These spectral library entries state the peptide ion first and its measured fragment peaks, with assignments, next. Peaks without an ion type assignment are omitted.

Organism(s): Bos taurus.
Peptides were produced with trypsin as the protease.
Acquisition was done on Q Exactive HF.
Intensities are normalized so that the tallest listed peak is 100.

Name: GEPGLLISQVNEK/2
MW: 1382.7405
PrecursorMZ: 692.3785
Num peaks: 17
101.072 28 immonium Q
102.055 23 immonium E
129.103 62 y1-H2O
147.113 22 y1
155.081 81 int(PG)
159.078 22 a2
187.072 37 b2
268.166 87 int(PGL)
381.250 63 int(PGLL)
390.197 29 y3
489.262 22 y4
599.346 100 y11++
704.357 92 y6
817.441 97 y7
930.526 72 y8
1043.611 23 y9
1100.636 21 y10
Est. probability: 99%

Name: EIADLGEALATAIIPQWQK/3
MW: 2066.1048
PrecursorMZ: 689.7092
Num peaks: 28
147.113 5 y1
159.092 6 immonium W
185.129 6 int(IA)
187.071 10 int(AD)
215.139 29 a2
225.122 7 b2-H2O
226.118 15 int(PQ)
243.133 9 b2
258.109 6 int(GEA)
296.160 7 b3-H2O
300.155 7 int(IAD)
343.684 10 y5++
371.192 5 int(LGEA)
411.187 20 b4-H2O
429.198 6 b4
461.251 18 y3
524.272 8 b5-H2O
540.255 9 int(PQWQ)
589.306 5 y4
599.303 5 b6
686.362 100 y5
728.351 7 b7
781.370 8 b8-H2O
799.443 23 y6
912.528 16 y7
983.563 8 y8
1066.540 5 b11-H2O
1084.611 9 y9
Est. probability: 99%

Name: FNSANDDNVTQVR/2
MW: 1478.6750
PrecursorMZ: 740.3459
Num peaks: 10
120.081 100 immonium F
262.118 74 b2
331.140 31 b3-H2O
503.293 98 y4
602.350 33 y5
716.401 61 y6
831.432 79 y7
946.454 68 y8
1060.493 67 y9
1218.556 67 y11
Est. probability: 99%

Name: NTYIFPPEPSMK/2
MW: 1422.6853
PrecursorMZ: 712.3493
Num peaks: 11
136.076 67 immonium Y
188.104 13 a2
198.088 12 b2-H2O
216.098 33 b2
361.150 23 b3-H2O
379.160 46 b3
462.237 28 y4
492.242 12 b4
688.336 14 y6
785.385 100 y7
932.450 43 y8
Est. probability: 99%

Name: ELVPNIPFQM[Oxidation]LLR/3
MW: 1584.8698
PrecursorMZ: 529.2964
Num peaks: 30
120.081 16 immonium F
175.119 13 y1
184.108 11 int(PN-CO)
197.128 10 int(VP)
212.102 100 int(PN)
215.139 21 a2
217.133 13 int(PF-CO)
225.122 6 b2-H2O
243.133 25 b2
245.128 6 int(PF)
288.203 7 y2
325.186 27 int(PNI)
342.201 6 b3
373.187 6 int(PFQ)
401.286 8 y3
422.242 4 int(PNIP)
428.755 5 y7-CH4SO++
460.753 22 y7++
484.322 10 y4-CH4SO
548.322 10 y4
553.298 6 b5
574.317 5 y9++
612.381 13 y5-CH4SO
659.354 4 y5-NH3
666.380 6 b6
676.380 14 y5
759.448 11 y6-CH4SO
823.447 11 y6
856.501 48 y7-CH4SO
920.499 38 y7
Est. probability: 99%